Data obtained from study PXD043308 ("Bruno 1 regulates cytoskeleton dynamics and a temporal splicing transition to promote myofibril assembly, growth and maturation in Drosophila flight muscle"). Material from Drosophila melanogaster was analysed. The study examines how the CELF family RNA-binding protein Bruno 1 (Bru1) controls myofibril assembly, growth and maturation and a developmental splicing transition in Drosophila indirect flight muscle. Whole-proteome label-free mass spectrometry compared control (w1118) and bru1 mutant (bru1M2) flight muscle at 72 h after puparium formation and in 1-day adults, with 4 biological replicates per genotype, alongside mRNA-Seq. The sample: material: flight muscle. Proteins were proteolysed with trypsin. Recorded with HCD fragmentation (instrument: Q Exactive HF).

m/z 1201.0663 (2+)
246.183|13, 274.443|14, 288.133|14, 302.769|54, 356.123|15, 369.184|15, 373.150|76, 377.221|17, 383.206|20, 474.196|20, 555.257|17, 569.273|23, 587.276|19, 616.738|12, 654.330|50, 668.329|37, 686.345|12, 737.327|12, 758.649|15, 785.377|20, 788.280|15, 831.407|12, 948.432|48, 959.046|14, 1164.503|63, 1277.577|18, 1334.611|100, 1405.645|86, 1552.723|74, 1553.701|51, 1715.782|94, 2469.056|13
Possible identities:
- LTWADVYFAGITDYMNYMVK - 0.99
Mods: none | Chemical formula: C113H161N23O31S2 | Monoisotopic mass: 2400.1170 Da | Mass error: +0.4 ppm | Intensity explained: 77% | Bonds covered: 12 of 19 | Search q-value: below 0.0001 | Protein match: Glutathione S-transferase S1 (GstS1, P41043) | Location: 195-214 | Measured neutral mass: 2400.118 Da | Order not fixed by the main ion series: L1-D5, T12-D13, N16-Y17, V19-K20
Identified fragments:
- y2, 246.183
- internal-TW, 288.133
- internal-WAD, 373.150
- y3, 377.221
- b3-H2O, 383.206
- internal-TWAD, 474.196
- b5-H2O, 569.273
- b5, 587.276
- y5, 654.330
- b6-H2O, 668.329
- b6, 686.345
- y6, 785.377
- b7-H2O, 831.407
- y7, 948.432
- y9, 1164.503
- y10, 1277.577
- y11, 1334.611
- y12, 1405.645
- y13, 1552.723
- y14, 1715.782